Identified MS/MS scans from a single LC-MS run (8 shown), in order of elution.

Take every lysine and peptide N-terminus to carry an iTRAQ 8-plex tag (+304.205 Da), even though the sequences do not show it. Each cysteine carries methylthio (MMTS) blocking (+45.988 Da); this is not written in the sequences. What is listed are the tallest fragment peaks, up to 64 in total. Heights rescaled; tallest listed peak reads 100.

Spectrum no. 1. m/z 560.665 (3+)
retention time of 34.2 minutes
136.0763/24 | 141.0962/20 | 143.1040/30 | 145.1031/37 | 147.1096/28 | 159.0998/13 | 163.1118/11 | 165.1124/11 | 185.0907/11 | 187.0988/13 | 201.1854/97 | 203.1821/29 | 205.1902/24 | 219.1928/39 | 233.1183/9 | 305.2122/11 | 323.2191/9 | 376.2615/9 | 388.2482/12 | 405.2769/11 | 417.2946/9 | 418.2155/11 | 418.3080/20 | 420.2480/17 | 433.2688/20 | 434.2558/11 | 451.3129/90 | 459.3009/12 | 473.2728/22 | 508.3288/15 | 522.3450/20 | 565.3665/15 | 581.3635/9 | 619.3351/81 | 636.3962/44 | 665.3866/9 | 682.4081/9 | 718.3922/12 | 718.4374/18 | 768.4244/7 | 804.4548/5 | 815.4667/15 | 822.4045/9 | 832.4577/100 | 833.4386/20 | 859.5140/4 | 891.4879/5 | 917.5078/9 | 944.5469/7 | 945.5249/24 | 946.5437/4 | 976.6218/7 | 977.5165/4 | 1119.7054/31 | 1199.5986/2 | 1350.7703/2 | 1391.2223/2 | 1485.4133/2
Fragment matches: 451.3129 y1 +K; 522.3450 y2 +A; 636.3962 y3 +N; 433.2688 b1 +Q; 619.3351 b3 +AD; 718.3922 b4 +V; 832.4577 b5 +N; 945.5249 b6 +L; 718.4374 y4-NH3; 405.2769 a1; 305.2122 tag ion
First choice: QADVNLVNAK (99%)

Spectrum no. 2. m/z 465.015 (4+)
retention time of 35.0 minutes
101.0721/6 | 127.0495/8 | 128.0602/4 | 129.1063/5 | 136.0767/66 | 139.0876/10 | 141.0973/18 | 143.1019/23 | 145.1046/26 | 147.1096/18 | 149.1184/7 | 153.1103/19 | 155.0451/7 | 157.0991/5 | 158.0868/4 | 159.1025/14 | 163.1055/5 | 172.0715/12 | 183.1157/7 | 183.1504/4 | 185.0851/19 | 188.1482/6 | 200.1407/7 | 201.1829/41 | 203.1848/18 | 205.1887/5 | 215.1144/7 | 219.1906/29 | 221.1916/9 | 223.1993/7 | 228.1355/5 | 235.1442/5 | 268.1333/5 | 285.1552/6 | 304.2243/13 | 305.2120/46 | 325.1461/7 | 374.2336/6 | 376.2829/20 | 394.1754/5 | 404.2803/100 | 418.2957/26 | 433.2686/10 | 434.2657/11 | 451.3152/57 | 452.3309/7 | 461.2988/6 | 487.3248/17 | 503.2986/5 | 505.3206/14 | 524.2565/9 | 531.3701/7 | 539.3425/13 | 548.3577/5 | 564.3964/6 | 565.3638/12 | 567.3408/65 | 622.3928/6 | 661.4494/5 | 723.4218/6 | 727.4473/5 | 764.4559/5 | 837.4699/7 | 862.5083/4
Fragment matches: 451.3152 y1 +K; 565.3638 y2 +N; 622.3928 y3 +G; 404.2803 b1 +V; 567.3408 b2 +Y; 723.4218 b4 +VG; 837.4699 b5 +N; 376.2829 a1; 539.3425 a2; 285.1552 internal GNL; 136.0767 Y immonium; 305.2120 tag ion
First choice: VYVGNLGNNGNK (99%)

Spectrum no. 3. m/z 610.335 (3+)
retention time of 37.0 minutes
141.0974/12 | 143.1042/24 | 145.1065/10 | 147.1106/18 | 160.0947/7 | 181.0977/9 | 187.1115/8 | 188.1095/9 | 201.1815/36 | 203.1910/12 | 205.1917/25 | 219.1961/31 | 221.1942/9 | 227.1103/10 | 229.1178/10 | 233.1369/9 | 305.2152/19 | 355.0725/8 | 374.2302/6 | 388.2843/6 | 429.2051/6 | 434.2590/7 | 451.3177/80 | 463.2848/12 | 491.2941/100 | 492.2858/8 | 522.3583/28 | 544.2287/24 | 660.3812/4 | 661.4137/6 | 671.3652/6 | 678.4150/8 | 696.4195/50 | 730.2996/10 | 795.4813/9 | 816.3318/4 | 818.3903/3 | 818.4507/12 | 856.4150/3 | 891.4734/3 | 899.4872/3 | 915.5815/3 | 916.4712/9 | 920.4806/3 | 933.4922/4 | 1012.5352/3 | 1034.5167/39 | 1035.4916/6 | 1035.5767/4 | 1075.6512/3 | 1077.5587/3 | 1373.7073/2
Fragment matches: 451.3177 y1 +K; 522.3583 y2 +A; 696.4195 y4 +SS; 795.4813 y5 +V; 491.2941 b1 +W; 818.4507 b4 +PTE; 1034.5167 b6 +TD; 678.4150 y4-H2O; 544.2287 internal PTETD; 305.2152 tag ion
First choice: WPTETDVSSAK (99%)

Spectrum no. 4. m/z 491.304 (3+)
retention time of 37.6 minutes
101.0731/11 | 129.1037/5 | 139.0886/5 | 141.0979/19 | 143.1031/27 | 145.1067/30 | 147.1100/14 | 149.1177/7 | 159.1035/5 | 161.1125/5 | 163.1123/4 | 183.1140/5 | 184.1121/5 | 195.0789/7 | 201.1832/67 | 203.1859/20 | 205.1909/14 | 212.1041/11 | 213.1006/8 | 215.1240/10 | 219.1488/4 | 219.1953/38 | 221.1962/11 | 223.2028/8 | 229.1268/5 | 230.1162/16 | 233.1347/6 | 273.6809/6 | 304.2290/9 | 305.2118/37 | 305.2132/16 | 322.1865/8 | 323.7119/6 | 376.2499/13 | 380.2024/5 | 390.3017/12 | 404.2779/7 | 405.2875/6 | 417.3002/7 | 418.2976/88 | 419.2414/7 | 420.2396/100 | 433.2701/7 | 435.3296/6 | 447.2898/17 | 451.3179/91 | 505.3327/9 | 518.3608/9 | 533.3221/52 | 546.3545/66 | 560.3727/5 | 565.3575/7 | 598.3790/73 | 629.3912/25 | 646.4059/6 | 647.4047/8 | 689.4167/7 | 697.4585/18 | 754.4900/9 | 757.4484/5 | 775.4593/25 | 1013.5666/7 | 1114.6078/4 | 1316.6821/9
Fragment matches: 451.3179 y1 +K; 598.3790 y2 +F; 697.4585 y3 +V; 418.2976 b1 +L; 546.3545 b2 +Q; 647.4047 b3 +T; 775.4593 b4 +Q; 629.3912 b3-H2O; 757.4484 b4-H2O; 390.3017 a1; 518.3608 a2; 305.2118 tag ion
First choice: LQTQVFK (90%)

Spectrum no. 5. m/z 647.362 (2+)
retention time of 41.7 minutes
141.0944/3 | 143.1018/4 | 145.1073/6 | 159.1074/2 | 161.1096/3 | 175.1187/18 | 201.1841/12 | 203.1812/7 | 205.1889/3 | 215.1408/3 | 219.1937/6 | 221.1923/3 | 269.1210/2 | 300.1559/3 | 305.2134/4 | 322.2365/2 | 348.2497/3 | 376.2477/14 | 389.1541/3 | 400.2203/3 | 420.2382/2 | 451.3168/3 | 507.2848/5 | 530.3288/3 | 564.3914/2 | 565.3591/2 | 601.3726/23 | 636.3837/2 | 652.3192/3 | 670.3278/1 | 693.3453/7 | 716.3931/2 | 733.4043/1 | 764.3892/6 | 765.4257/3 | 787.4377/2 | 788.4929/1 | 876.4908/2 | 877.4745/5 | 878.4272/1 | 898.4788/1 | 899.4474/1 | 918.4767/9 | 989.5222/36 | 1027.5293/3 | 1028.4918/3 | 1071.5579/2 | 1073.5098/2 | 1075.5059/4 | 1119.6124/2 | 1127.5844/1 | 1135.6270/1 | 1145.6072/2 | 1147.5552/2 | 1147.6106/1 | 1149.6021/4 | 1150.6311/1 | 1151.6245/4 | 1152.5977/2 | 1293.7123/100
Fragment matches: 175.1187 y1 +R; 530.3288 y4 +LLE; 601.3726 y5 +A; 716.3931 y6 +D; 787.4377 y7 +A; 918.4767 y8 +M; 376.2477 b1 +A; 507.2848 b2 +M; 693.3453 b4 +AD; 764.3892 b5 +A; 877.4745 b6 +L; 1119.6124 b8 +LE; 400.2203 y3-NH3; 348.2497 a1; 1293.7123 parent; 300.1559 internal DAL; 305.2134 tag ion
First choice: AMADALLER (99%)

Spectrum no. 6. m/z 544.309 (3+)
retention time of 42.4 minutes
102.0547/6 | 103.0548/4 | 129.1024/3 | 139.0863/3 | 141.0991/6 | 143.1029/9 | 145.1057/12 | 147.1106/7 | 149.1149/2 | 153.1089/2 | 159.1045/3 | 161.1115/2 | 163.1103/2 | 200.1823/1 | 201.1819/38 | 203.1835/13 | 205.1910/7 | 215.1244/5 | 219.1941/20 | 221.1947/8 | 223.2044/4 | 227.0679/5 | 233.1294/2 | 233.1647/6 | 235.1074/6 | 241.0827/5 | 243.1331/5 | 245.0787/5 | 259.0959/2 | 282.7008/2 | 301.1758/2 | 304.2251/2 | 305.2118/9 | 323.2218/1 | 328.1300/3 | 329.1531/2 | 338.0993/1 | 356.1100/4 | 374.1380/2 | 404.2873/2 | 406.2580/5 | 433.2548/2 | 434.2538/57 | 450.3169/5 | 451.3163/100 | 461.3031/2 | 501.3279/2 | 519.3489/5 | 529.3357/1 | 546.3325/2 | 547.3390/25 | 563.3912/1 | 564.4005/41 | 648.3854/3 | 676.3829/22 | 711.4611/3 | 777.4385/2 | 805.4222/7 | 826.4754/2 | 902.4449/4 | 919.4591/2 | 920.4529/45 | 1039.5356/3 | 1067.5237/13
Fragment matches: 451.3163 y1 +K; 564.4005 y2 +I; 282.7008 y2++; 711.4611 y3 +F; 434.2538 b1 +E; 547.3390 b2 +L; 676.3829 b3 +E; 805.4222 b4 +E; 920.4529 b5 +D; 1067.5237 b6 +F; 529.3357 b2-H2O; 902.4449 b5-H2O; 406.2580 a1; 519.3489 a2; 648.3854 a3; 243.1331 internal LE; 102.0547 E immonium; 305.2118 tag ion
First choice: ELEEDFIK (99%)

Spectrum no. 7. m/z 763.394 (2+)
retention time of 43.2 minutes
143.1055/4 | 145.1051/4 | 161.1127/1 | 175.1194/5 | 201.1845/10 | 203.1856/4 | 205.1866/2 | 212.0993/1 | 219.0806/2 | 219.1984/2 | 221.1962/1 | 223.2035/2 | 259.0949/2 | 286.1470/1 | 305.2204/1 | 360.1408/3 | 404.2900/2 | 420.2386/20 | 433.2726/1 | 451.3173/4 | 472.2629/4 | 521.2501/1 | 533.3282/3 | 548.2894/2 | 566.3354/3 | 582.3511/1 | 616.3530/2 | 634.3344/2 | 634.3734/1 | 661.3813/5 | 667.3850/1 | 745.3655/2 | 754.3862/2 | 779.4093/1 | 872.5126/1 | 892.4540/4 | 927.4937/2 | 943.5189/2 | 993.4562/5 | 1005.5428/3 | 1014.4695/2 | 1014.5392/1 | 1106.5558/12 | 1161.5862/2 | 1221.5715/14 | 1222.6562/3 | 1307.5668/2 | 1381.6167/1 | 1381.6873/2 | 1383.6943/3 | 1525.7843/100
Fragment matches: 175.1194 y1 +R; 521.2501 y5; 634.3344 y6 +I; 993.4562 y9 +TEE; 1106.5558 y10 +I; 420.2386 b1 +D; 533.3282 b2 +I; 634.3734 b3 +T; 892.4540 b5 +EE; 1005.5428 b6 +I; 286.1470 y3-NH3; 745.3655 y7-H2O; 616.3530 b3-H2O; 754.3862 parent-H2O++; 1525.7843 parent; 360.1408 internal TEE
First choice: DITEEIMSGAR (99%)

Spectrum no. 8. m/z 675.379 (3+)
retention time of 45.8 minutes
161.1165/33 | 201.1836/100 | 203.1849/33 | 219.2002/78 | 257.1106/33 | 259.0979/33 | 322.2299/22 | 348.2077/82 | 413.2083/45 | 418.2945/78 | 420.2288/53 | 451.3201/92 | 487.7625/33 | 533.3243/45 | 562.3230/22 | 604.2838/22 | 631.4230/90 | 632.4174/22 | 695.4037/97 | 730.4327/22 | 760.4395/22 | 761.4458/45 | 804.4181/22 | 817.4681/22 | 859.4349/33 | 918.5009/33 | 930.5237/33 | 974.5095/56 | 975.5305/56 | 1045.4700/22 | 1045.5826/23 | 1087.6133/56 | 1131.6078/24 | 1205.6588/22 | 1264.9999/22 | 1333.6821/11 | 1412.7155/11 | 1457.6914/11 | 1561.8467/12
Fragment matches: 451.3201 y1 +K; 695.4037 y3 +PM[Oxidation]; 348.2077 y3++; 804.4181 b5; 974.5095 b7 +IG; 1087.6133 b8 +L
First choice: DNNGVIGLLEPM[Oxidation]K (90%)

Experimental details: This sample is of Homo sapiens origin. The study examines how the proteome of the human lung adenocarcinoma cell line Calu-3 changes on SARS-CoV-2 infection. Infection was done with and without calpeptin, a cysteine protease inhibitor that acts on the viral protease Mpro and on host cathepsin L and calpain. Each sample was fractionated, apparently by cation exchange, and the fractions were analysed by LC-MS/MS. Sample details: strain: Calu-3; material: cells. Enzymatic digestion was performed using trypsin. Instrument for these spectra: TripleTOF 5600.